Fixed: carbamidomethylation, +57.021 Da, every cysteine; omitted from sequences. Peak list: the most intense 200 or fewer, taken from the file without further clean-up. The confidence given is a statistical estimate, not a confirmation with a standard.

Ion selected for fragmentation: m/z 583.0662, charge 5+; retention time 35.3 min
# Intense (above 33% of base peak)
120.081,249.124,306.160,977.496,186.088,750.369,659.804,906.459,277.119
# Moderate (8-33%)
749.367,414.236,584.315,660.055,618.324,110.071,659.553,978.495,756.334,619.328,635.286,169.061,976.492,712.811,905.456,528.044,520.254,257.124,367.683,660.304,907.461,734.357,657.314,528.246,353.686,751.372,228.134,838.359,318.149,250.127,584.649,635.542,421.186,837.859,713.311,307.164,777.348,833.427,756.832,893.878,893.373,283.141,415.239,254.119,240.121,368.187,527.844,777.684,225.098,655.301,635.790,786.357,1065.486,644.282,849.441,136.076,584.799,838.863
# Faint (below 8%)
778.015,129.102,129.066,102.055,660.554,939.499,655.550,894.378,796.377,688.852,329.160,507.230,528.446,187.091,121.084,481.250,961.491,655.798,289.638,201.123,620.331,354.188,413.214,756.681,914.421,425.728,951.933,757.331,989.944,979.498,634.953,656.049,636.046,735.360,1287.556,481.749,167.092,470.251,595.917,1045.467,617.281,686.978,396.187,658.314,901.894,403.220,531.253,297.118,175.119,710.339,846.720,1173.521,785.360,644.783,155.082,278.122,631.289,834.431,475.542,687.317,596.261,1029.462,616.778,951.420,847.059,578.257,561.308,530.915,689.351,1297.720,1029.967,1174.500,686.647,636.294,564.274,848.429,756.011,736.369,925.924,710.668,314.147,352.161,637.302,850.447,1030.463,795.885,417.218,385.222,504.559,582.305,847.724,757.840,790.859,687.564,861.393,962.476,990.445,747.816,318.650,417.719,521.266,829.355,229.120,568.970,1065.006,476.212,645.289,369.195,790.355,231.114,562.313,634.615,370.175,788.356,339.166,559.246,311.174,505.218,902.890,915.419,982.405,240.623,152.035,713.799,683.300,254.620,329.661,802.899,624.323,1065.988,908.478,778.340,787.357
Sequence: FEPGQSHAGVVQYSHNQMQEHVDMR
Confidence in the match: confident
Chemical formula: C123H183N39O40S2
Monoisotopic mass: 2910.2926 Da
Precursor error: +0.7 ppm
Explained intensity: 38%
Organism: Mus musculus
Precursor neutral mass: 2910.295 Da
Ions assigned: 102.055: immonium E, 110.071: immonium H, 120.081: immonium F, 121.084: immonium F isotope, 136.076: immonium Y, 175.119: y_1, 228.134: AGV internal, 249.124: a_2, 250.127: a_2 isotope, 277.119: b_2, 278.122: b_2 isotope, 283.141: PGQ internal, 306.160: y_2, 307.164: y_2 isotope, 329.160: y_5^2+, 329.661: y_5^2+ isotope, 352.161: HVD internal, 370.175: PGQS internal, 421.186: y_3, 475.542: y_11^3+, 504.559: y_12^3+, 507.230: PGQSH internal, 520.254: y_4, 527.844: y_23^5+, 528.044: y_23^5+ isotope, 528.246: y_23^5+ 2nd isotope, 528.446: y_23^5+ 3rd isotope, 531.253: a_5, 559.246: b_5, 578.257: y_9-H2O^2+, 634.615: y_15^3+, 634.953: y_15^3+ isotope, 644.282: y_10^2+, 644.783: y_10^2+ isotope, 645.289: y_10^2+ 2nd isotope, 657.314: y_5, 658.314: y_5 isotope, 686.647: y_17^3+, 686.978: y_17^3+ isotope, 687.317: y_17^3+ 2nd isotope, 712.811: y_11^2+, 713.311: y_11^2+ isotope, 747.816: y_12-NH3^2+, 756.011: y_19^3+, 756.334: y_12^2+, 756.832: y_12^2+ isotope, 757.331: y_12^2+ 2nd isotope, 786.357: y_6, 787.357: y_6 isotope, 837.859: y_13^2+, 838.359: y_13^2+ isotope, 838.863: y_13^2+ 2nd isotope, 846.720: y_22^3+, 847.059: y_22^3+ isotope, 861.393: b_16-NH3^2+, 901.894: y_14^2+, 914.421: y_7, 915.419: y_7 isotope, 951.420: y_15^2+, 1029.462: y_17^2+, 1029.967: y_17^2+ isotope, 1030.463: y_17^2+ 2nd isotope, 1173.521: y_9, 1287.556: y_10

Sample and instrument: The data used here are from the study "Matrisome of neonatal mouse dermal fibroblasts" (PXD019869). The sample derives from Mus musculus. Conditions of this sample: material: extracellular matrix deposited by neonatal dermal fibroblasts; genotype: wild type; extract: decellularized matrix, urea solubilized, deglycosylated, Lys-C/trypsin digest. Digest: trypsin. Analysis was carried out on LTQ Orbitrap Velos.